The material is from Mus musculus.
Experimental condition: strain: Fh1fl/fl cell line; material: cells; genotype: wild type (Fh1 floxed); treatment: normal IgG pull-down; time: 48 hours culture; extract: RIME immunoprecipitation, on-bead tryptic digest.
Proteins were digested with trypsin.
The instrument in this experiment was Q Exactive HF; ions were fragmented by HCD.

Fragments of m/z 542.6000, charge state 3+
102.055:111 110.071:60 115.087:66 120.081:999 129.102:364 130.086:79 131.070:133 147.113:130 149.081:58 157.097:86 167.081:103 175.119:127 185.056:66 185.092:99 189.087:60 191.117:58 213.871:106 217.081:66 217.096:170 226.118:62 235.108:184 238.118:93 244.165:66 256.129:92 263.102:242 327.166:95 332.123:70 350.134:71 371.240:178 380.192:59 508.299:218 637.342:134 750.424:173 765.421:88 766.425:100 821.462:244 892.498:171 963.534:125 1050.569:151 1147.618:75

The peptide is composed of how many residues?
The peptide is 15 residues long.

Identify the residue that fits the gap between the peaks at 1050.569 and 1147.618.
They sit 97.049 apart, and that matches proline (P) (residue mass 97.053).

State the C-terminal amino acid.
Residue: arginine (R).

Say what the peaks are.
102.055	immonium E
110.071	immonium H
120.081	immonium F
157.097	int(PS-CO)
167.081	int(PS-H2O)
175.119	y1
185.092	int(PS)
189.087	int(SE-CO)
217.081	int(SE)
235.108	a2
238.118	int(PSA-H2O)
256.129	int(PSA)
263.102	b2
327.166	int(PSAA)
332.123	b3-H2O
350.134	b3
371.240	y3
380.192	int(LEH)
508.299	y4
637.342	y5
750.424	y6
821.462	y7
892.498	y8
963.534	y9
1050.569	y10
1147.618	y11

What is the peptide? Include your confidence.
FDSEPSAAALEHPVR, near certain, 99%

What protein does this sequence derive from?
Protein SON (Son, Q9QX47), residues 156 to 170.